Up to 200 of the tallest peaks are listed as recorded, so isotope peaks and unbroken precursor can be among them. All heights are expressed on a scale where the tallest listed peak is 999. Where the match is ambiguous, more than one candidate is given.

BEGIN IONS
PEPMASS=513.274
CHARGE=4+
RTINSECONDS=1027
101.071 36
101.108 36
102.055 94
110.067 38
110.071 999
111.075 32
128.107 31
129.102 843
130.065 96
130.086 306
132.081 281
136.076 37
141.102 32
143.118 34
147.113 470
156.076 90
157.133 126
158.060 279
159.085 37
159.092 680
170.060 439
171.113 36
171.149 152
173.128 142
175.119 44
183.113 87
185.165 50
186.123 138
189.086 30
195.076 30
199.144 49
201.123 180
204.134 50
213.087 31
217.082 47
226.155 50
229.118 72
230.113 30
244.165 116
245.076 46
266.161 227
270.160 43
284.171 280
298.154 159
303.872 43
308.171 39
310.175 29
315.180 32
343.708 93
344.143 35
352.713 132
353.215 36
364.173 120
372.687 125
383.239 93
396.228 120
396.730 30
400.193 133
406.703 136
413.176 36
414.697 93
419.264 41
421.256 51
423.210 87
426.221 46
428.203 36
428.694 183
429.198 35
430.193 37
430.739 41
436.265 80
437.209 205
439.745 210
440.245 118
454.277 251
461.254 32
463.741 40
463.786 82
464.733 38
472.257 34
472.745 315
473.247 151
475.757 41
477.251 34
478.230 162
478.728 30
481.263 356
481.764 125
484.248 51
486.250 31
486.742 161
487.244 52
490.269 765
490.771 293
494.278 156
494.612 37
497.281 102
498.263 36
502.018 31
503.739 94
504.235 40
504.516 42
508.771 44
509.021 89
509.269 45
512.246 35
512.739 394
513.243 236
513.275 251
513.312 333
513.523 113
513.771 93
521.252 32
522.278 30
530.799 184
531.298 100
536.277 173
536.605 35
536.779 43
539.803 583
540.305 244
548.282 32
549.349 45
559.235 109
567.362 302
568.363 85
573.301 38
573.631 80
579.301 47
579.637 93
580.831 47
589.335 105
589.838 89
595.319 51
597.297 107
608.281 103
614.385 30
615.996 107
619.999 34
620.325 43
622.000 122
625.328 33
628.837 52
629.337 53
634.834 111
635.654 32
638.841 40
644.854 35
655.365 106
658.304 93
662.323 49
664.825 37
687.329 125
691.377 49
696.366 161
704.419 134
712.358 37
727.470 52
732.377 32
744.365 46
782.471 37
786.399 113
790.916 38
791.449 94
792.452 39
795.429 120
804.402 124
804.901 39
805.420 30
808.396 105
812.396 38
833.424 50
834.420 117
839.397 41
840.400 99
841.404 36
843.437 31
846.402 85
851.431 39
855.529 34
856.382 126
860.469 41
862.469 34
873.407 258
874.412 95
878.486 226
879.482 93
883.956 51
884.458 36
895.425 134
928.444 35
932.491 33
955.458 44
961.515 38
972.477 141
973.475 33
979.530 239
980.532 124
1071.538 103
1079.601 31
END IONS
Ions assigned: y1 at 147.113; y2 at 284.171; y3 at 383.239; y4 at 454.277; y5 at 567.362; y6 at 704.419; y6++ at 352.713; y7 at 791.449; y7++ at 396.228; y8 at 878.486; y8++ at 439.745; y9 at 979.530; y9++ at 490.269; y10++ at 539.803; y11++ at 589.335; y15++ at 804.402; y15+++ at 536.605; y16+++ at 579.301; y17++ at 932.491; y17+++ at 622.000; b2 at 315.180; b5 at 629.337; b6 at 744.365; b6++ at 372.687; b7 at 873.407; b7++ at 437.209; b8 at 972.477; b8++ at 486.742; b9 at 1071.538; b9++ at 536.277; b15++ at 834.420; b16++ at 883.956; y1-H2O at 129.102; y1-NH3 at 130.086; y2-H2O at 266.161; y4-H2O at 436.265; y8-H2O at 860.469; y8-H2O++ at 430.739; y9-H2O at 961.515; y9-H2O++ at 481.263; y10-H2O++ at 530.799; y12-H2O++ at 644.854; b2-NH3 at 298.154; b6-NH3++ at 364.173; b7-NH3 at 856.382; b7-H2O++ at 428.203; b7-NH3++ at 428.694; b8-NH3 at 955.458; b8-NH3++ at 478.230; b12-H2O++ at 664.825; p-H2O++++ at 508.771; p-NH3++++ at 509.021; p++++ at 513.275; int(AV-CO) at 143.118; int(AV) at 171.113; int(VV-CO) at 171.149; int(VT-CO) at 173.128; int(VT-H2O) at 183.113; int(KG) at 186.123; int(TS) at 189.086; int(VV) at 199.144; int(VT) at 201.123; int(ED-CO) at 217.082; int(EV) at 229.118; int(ED) at 245.076; int(AVH) at 308.171; int(DEV) at 344.143; int(TSSH) at 413.176; int(HLAV) at 421.256; int(KGED) at 430.193; immonium K at 101.108; immonium E at 102.055; immonium H at 110.071; immonium W at 159.092; immonium H isotope at 111.075; y6++ isotope at 353.215; y7++ isotope at 396.730; b7-NH3++ isotope at 429.198; y8++ isotope at 440.245; b8-NH3++ isotope at 478.728; y9-H2O++ isotope at 481.764; b8++ isotope at 487.244; y9++ isotope at 490.771; p-NH3++++ isotope at 509.269; p++++ isotope at 513.523; p++++ 2nd isotope at 513.771; y10-H2O++ isotope at 531.298; b9++ isotope at 536.779; y10++ isotope at 540.305; y5 isotope at 568.363; y16+++ isotope at 579.637; y11++ isotope at 589.838; y7 isotope at 792.452; y15++ isotope at 804.901; b7 isotope at 874.412; y8 isotope at 879.482; b16++ isotope at 884.458; b8 isotope at 973.475; y9 isotope at 980.532
Peptide call: WKKGEDEVVTSSHLAVHK (prob. 0.99)
Modified residues: none | Elemental formula: C91H144N26O28 | Share of listed intensity explained: 64% | Bonds covered: 16 of 17 | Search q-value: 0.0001

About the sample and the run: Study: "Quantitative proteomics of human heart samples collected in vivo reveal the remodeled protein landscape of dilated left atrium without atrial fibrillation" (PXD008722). Biological source: Homo sapiens. Sample details: material: right atrium biopsy; clinical group: mitral valve regurgitation; fraction: 8. Protein cleavage by trypsin. Peptides were fragmented with HCD and the spectra were recorded on Q Exactive.